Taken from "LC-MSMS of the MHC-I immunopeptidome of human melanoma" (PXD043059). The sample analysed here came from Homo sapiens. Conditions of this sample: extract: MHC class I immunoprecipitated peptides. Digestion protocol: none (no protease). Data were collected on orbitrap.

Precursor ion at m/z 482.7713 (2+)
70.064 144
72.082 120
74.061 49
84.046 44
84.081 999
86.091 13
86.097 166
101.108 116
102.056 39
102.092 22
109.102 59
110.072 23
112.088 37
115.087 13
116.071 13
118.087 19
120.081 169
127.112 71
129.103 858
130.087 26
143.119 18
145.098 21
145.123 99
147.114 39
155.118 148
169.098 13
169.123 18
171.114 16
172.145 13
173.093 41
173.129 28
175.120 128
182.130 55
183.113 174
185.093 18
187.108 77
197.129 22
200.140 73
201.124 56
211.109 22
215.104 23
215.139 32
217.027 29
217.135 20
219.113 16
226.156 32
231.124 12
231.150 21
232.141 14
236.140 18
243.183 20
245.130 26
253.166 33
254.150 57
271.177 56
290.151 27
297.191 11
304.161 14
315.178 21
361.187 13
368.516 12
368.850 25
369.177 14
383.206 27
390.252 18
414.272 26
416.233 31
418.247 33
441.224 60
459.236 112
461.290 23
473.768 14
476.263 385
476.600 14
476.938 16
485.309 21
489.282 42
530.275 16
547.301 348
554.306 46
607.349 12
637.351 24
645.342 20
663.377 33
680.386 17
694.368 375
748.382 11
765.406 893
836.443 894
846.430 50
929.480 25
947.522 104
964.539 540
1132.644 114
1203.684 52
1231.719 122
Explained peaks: 175.120 (y(1)) | 232.141 (y(2)) | 476.263 (y(4)) | 547.301 (y(5)) | 694.368 (y(6)) | 765.406 (y(7)) | 383.206 (y(7)^2) | 836.443 (y(8)) | 200.140 (b(2)) | 271.177 (b(3)) | 418.247 (b(4)) | 489.282 (b(5)) | 459.236 (y(4)-NH3) | 530.275 (y(5)-NH3) | 748.382 (y(7)-NH3) | 182.130 (b(2)-H2O) | 183.113 (b(2)-NH3) | 253.166 (b(3)-H2O) | 254.150 (b(3)-NH3) | 236.140 (b(5)-H2O^2) | 101.108 (a(1)) | 172.145 (a(2)) | 243.183 (a(3)) | 390.252 (a(4)) | 461.290 (a(5)) | 473.768 (precursor-H2O^2) | 964.539 (precursor) | 169.098 (int. AP) | 217.135 (int. PF-CO) | 219.113 (int. AF) | 245.130 (int. PF) | 290.151 (int. AAF) | 361.187 (int. AAFA) | 70.064 (imm P) | 84.081 (imm K-NH3) | 112.088 (imm R-NH3) | 120.081 (imm F)
Top candidate: KAAFAPFGR, secure, 99%
Precursor error: -1.0 ppm | Share of listed intensity explained: 65% | From protein: Cytotoxic granule associated RNA binding protein TIA1 (TIA1, P31483) | Protein's organism: Homo sapiens | Measured neutral mass: 963.528 Da
Another precursor seems to contribute: EIARFFKLHER/3 at m/z 482.61, with 304.161 (y(2)) | 441.224 (y(3)) | 554.306 (y(4)) | 1132.644 (y(8)) | 1203.684 (y(9))